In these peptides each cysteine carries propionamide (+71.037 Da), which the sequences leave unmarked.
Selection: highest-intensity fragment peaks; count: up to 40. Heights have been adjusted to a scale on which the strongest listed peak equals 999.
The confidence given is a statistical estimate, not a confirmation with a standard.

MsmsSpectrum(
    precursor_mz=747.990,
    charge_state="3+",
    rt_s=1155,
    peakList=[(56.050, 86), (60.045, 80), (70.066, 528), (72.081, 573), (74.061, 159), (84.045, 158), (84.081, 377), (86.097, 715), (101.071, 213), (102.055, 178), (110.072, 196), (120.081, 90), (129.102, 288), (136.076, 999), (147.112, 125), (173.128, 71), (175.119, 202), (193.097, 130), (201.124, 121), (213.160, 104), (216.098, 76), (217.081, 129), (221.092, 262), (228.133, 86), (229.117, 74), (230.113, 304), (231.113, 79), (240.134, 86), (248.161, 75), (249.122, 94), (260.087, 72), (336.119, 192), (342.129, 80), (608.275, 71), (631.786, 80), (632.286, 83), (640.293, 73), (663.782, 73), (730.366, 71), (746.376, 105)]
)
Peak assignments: 60.05 Imm-S | 72.08 Imm-V | 74.06 Imm-T | 84.05 Imm-E-H2O | 101.07 Imm-Q | 102.06 Imm-E | 110.07 Imm-H | 120.08 Imm-F | 136.08 Imm-Y | 173.13 int. TV-CO | 175.12 y1 | 193.10 a2 | 201.12 int. TV | 216.10 int. QS | 217.08 int. SE | 221.09 b2 | 228.13 int. VQ | 230.11 y3 2+ | 231.11 int. FT-H2O | 249.12 int. FT | 260.09 int. GDS | 336.12 b3 | 608.28 y10 2+ | 663.78 y11-NH3 2+
Top candidate: YGDSEFTVQSTTGHCVHM[Oxidation]R [90%]
Modifications: oxidation on M18 | Molecular formula: C93H140N28O33S2 | Taxon: Homo sapiens | Observed mass: 2240.948 Da

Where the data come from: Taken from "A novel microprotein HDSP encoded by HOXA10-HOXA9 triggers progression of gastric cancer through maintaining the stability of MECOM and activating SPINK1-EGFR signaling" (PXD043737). Organism: Homo sapiens. Enzyme used for proteolysis: trypsin. Spectra were recorded on Q Exactive HF using HCD fragmentation.